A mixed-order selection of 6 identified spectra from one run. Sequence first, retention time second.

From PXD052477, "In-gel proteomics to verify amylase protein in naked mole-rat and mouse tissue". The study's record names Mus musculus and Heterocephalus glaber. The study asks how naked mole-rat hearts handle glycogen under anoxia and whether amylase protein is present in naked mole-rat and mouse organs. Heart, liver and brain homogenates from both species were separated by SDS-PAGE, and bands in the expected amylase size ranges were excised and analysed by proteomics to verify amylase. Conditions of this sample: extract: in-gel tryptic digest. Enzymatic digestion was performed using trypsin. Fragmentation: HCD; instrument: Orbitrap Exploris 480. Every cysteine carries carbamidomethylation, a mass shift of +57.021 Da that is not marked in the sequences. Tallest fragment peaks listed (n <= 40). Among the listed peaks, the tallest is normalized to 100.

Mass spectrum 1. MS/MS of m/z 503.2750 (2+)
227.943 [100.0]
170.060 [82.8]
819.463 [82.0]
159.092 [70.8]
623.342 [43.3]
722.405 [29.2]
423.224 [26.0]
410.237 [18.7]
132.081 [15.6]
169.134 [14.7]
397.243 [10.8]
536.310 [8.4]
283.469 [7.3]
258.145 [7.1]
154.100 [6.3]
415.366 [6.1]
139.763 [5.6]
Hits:
1) WPVSLFEK: 0.99
Explained peaks: 423.224 y3 | 536.310 y4 | 623.342 y5 | 722.405 y6 | 819.463 y7 | 410.237 y7++ | 258.145 y2-H2O | 397.243 internal PVSL | 159.092 immonium W
Retention time: 45.6 min

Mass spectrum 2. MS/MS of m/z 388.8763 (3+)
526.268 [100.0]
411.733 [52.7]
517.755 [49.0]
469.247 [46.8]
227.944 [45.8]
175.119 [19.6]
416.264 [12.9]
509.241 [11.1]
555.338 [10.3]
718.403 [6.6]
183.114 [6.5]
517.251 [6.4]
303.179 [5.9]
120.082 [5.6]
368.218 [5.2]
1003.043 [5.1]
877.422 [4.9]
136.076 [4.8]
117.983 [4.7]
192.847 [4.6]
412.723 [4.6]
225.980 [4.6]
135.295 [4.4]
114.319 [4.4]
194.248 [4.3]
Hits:
1) LNDSYRLQR: 0.99
Explained peaks: 175.119 y1 | 303.179 y2 | 416.264 y3 | 368.218 y5++ | 411.733 y6++ | 469.247 y7++ | 526.268 y8++ | 555.338 y4-NH3 | 718.403 y5-NH3 | 517.755 y8-NH3++ | 136.076 immonium Y
Retention time: 21.3 min

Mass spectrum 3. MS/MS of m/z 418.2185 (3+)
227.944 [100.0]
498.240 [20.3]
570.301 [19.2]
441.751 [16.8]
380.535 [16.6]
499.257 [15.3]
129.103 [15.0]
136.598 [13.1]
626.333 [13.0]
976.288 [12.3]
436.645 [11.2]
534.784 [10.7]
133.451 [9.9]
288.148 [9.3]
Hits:
1) [Acetyl]-AAADKQKHEGR: 0.99
Explained peaks: 498.240 y4 | 626.333 y5 | 441.751 y7++ | 534.784 y9++ | 570.301 y10++ | 380.535 y10+++ | 499.257 b5
Retention time: 5.9 min

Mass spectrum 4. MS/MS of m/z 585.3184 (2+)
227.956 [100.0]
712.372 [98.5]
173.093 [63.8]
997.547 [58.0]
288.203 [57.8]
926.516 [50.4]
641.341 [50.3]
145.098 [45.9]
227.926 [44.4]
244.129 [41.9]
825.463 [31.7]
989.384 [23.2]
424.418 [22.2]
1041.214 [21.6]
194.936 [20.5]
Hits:
1) TAATIATHDLR: 0.99
Explained peaks: 288.203 y2 | 641.341 y5 | 712.372 y6 | 825.463 y7 | 926.516 y8 | 997.547 y9 | 173.093 b2 | 244.129 b3 | 145.098 a2
Retention time: 22.8 min

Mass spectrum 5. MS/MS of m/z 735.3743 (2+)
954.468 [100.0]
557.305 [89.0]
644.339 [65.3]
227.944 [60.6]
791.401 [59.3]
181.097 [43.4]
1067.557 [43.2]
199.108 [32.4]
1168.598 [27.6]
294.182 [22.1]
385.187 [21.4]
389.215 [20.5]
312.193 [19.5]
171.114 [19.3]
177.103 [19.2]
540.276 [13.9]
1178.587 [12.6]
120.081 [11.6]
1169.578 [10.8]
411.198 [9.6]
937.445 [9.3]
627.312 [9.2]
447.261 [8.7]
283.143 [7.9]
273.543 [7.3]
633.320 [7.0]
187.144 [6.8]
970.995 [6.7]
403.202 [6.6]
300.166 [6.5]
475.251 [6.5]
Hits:
1) GFPTIYFSPANQK: 0.99
Explained peaks: 389.215 y3 | 557.305 y5 | 644.339 y6 | 791.401 y7 | 954.468 y8 | 1067.557 y9 | 1168.598 y10 | 633.320 y11++ | 403.202 b4 | 540.276 y5-NH3 | 627.312 y6-NH3 | 937.445 y8-NH3 | 385.187 b4-H2O | 177.103 a2 | 171.114 internal PT-CO | 181.097 internal PT-H2O | 199.108 internal PT | 283.143 internal PAN | 294.182 internal PTI-H2O | 312.193 internal PTI | 411.198 internal PANQ | 120.081 immonium F
Retention time: 45.1 min

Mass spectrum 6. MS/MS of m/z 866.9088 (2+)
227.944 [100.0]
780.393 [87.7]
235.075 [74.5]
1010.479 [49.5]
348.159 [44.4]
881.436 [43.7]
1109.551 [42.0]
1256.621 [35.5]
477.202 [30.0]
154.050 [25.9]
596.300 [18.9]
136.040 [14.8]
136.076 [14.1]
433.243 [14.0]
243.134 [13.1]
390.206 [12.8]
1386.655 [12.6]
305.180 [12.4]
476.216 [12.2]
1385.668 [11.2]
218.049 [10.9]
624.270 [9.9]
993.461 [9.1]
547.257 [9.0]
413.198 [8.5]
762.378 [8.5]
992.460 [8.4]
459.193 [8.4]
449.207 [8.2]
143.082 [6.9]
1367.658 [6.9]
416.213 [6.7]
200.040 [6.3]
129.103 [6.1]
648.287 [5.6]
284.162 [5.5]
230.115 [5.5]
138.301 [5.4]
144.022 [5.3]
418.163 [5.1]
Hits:
1) SM[Oxidation]LEFVETPSYQASK: 0.99
Explained peaks: 305.180 y3 | 433.243 y4 | 596.300 y5 | 780.393 y7 | 881.436 y8 | 1010.479 y9 | 1109.551 y10 | 1256.621 y11 | 1385.668 y12 | 235.075 b2 | 348.159 b3 | 477.202 b4 | 624.270 b5 | 129.103 y1-H2O | 416.213 y4-NH3 | 762.378 y7-H2O | 992.460 y9-H2O | 993.461 y9-NH3 | 1367.658 y12-H2O | 284.162 b3-CH4SO | 459.193 b4-H2O | 449.207 a4 | 243.134 internal LE | 476.216 internal PSYQ | 136.076 immonium Y
Retention time: 39.4 min